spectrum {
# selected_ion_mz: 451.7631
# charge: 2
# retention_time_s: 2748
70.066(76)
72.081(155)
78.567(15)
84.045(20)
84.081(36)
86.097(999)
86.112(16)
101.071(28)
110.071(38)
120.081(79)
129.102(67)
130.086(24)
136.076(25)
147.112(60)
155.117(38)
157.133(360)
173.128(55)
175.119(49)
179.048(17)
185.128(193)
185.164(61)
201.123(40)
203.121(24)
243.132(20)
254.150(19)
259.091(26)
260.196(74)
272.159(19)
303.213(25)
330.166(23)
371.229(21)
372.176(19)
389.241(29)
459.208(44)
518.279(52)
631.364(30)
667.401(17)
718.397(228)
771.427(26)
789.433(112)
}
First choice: LASLEELK (99%)
Mods: none; Elemental formula: C40H71N9O14; Monoisotopic mass: 901.5120 Da; Intensity explained: 80%; Backbone bonds with an ion: 7 of 7; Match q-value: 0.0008; Source protein: Desmoplakin (DSP, P15924); Position in protein: 1076-1083
Interpreted peaks: y1 147.112, y2 260.196, y3 389.241, y4 518.279, y5 631.364, y6 718.397, y7 789.433, b2 185.128, b3 272.159, y1-H2O 129.102, y1-NH3 130.086, y3-H2O 371.229, y7-H2O 771.427, b3-H2O 254.150, a2 157.133, int(SL-CO) 173.128, int(SL) 201.123, int(LE) 243.132, int(EE) 259.091, int(SLE) 330.166, int(LEE) 372.176, int(SLEE) 459.208, imm(E-H2O) 84.045, imm(K-NH3) 84.081, imm(L/I) 86.097

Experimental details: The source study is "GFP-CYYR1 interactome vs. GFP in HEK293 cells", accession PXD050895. Sample: Homo sapiens. The study asks which proteins interact with the previously uncharacterised protein CYYR1. HEK293 cells were transfected with GFP-CYYR1 or GFP alone, and lysates were purified on GFP-Trap resin and compared by label-free quantitative proteomics, with five biological replicates per condition. The sample: strain: HEK293; material: cell lysate; extract: GFP-Trap affinity pull-down. Peptides were generated by digestion with trypsin. Data were collected with HCD fragmentation on Q Exactive HF-X.